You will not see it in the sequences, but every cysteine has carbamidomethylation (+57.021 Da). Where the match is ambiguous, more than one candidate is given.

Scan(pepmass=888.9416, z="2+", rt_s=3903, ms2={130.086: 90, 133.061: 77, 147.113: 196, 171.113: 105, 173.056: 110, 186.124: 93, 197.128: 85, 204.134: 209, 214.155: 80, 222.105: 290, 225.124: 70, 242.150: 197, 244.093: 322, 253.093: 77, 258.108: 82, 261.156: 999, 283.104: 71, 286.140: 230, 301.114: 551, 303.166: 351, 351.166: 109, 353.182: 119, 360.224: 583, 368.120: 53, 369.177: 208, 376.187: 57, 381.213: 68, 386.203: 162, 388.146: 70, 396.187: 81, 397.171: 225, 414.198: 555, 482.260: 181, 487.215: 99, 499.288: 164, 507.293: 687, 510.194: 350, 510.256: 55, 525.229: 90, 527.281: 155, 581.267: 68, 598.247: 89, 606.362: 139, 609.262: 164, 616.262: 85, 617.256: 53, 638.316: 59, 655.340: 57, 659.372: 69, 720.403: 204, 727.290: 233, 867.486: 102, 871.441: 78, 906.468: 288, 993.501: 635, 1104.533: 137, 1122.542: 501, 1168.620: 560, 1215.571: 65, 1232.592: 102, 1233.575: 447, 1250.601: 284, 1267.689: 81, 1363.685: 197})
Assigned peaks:
- y10, 1168.62
- b5, 510.19
- b6, 609.26
- y9-H2O++, 527.28
- b3, 258.11
- y11, 1267.69
- y5, 659.37
- a6, 581.27
Ranking:
- AADHDVPVTPDEIIER (fairly confident)
Modifications: none | Elemental formula: C76H121N21O28 | Theoretical neutral mass: 1775.8690 Da | Bond coverage: 4 of 15 | Observed mass: 1775.869 Da

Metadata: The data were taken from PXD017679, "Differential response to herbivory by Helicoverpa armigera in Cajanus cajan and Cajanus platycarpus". Sampled organism(s): Cajanus cajan. Experimental condition: material: leaf. The proteins had been digested by trypsin. Acquisition instrument: Q Exactive HF.